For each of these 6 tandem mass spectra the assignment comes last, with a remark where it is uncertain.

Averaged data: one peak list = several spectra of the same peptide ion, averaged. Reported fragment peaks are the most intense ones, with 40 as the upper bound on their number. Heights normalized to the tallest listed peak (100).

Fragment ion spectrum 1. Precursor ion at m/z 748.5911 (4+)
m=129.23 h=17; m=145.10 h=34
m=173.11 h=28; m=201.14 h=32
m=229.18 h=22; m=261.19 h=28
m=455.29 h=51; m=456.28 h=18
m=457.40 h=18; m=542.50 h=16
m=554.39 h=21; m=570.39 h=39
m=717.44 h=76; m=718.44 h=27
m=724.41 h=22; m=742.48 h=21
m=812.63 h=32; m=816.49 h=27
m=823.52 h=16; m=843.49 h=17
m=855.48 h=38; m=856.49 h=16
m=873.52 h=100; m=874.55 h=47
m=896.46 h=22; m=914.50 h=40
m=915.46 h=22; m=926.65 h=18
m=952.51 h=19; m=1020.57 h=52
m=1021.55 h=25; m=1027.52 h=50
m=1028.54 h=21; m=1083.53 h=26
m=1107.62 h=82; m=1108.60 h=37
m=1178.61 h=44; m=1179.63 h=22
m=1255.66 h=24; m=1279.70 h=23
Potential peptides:
  ATMEDAHSALLDLDNDTASFGVFDGHGGK, high, 99%
PTMs: none
Chemical formula: C127H191N35O47S
Cleavages seen: 18 of 28
Ions assigned: 873.52 = y9, 1107.62 = y11, 717.44 = y7, 1020.57 = y10, 455.29 = y5, 1027.52 = b10, 874.55 = y9 isotope, 1178.61 = y12, 914.50 = b9, 570.39 = y6, 855.48 = y9-18, 1108.60 = y11 isotope, 145.10 = a2, 812.63 = y16^2+, 261.19 = y3, 173.11 = b2, 718.44 = y7 isotope, 816.49 = y8, 1021.55 = y10 isotope, 1255.66 = b12, 1279.70 = y13, 896.46 = b9-18, 915.46 = b9 isotope, 1179.63 = y12 isotope, 1028.54 = b10 isotope, 742.48 = b14^2+, 554.39 = y11^2+, 926.65 = y18^2+, 456.28 = y5 isotope, 129.23 = y1-18, 843.49 = b8

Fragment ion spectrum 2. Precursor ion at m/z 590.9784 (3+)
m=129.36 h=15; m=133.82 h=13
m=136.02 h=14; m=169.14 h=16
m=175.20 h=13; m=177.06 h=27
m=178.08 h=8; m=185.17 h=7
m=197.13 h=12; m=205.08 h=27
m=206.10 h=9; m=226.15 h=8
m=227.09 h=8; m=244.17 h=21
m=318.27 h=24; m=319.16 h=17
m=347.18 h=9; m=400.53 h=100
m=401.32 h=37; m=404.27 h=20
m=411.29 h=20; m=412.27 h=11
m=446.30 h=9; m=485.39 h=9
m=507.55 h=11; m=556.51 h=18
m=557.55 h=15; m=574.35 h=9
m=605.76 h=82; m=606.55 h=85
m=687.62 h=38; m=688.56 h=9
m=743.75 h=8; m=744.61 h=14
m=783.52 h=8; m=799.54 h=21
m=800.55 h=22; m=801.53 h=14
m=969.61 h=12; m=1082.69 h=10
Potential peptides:
  DQC[Carbamidomethyl]WVLADNLALKPK, fairly high, 90%
PTMs: carbamidomethylation on C3
Chemical formula: C79H127N21O23S
Cleavages seen: 5 of 14
Ions assigned: 244.17 = y2 or b2, 404.27 = b3, 556.51 = y5, 969.61 = y9, 1082.69 = y10, 485.39 = y4 or y9^2+, 783.52 = y7

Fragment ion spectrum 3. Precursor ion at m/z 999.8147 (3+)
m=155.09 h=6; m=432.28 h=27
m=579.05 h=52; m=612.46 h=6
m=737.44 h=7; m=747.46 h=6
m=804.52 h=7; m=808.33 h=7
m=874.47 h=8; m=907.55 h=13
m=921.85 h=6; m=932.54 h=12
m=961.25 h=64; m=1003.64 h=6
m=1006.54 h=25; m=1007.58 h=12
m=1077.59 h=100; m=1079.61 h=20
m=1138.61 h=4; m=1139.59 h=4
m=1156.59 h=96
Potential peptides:
  AVVEAAAADHAAPPLQEEAPGAGAGAGADAGER, low, 60%
Ions assigned: 1077.59 = b12, 1156.59 = y14, 961.25 = y21^2+, 579.05 = y14^2+, 432.28 = y4, 1006.54 = b11, 907.55 = a10, 1007.58 = b11 isotope, 874.47 = y10, 921.85 = b19^2+, 612.46 = b7, 1139.59 = y14-17, 1138.61 = y14-18

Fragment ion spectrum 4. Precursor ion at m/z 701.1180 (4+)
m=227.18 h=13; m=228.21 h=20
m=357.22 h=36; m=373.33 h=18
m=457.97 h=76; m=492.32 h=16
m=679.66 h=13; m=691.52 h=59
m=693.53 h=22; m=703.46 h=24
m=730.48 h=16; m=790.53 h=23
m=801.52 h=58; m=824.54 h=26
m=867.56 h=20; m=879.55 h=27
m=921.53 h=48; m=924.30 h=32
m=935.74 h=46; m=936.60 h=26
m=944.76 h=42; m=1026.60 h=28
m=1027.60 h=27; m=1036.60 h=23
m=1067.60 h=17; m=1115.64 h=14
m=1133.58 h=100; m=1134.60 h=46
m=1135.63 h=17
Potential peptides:
  ALNEHHVLLEGTLLKPN[Deamidated]MVTPGSDSK, fairly high, 90%
PTMs: deamidation on N17
Chemical formula: C122H201N33O40S
Cleavages seen: 7 of 25
Ions assigned: 1133.58 = y11, 457.97 = b8^2+, 691.52 = y7, 801.52 = b7, 921.53 = y9, 935.74 = y18-18^2+, 1134.60 = y11 isotope, 944.76 = y18^2+, 1036.60 = y10, 790.53 = y8, 867.56 = y24-18^3+ or y24-17^3+, 1115.64 = y11-18

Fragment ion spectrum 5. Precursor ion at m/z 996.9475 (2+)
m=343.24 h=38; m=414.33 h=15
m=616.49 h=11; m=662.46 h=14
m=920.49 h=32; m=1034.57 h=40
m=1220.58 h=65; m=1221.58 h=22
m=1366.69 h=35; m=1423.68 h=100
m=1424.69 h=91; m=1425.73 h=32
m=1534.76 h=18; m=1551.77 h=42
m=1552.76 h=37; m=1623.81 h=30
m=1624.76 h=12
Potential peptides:
  AAEVAQGFWNC[Carbamidomethyl]PC[Carbamidomethyl]VPMR, fairly high, 90%
PTMs: carbamidomethylation on C11 and carbamidomethylation on C13
Chemical formula: C86H129N25O24S3
Cleavages seen: 4 of 16
Ions assigned: 1423.68 = y11, 1424.69 = y11 isotope, 1551.77 = y12, 343.24 = a4, 1552.76 = y12 isotope, 1366.69 = y10, 1534.76 = y12-17, 414.33 = a5, 662.46 = y5

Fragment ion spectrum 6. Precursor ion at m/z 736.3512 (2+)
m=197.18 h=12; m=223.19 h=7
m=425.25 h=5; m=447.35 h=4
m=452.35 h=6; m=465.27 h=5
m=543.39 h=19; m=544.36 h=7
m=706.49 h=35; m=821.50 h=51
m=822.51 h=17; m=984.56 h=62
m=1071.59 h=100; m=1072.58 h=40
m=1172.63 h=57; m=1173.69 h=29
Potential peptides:
  ADLTSYDYDAPIK, high, 99%
PTMs: none
Chemical formula: C66H98N14O24
Cleavages seen: 6 of 12
Ions assigned: 1071.59 = y9, 984.56 = y8, 1172.63 = y10, 821.50 = y7, 1072.58 = y9 isotope, 706.49 = y6, 1173.69 = y10 isotope, 543.39 = y5, 822.51 = y7 isotope, 544.36 = y5 isotope

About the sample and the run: Material from Zea mays was analysed. Fragmented using HCD. Fragment tolerance: 0.5 m/z.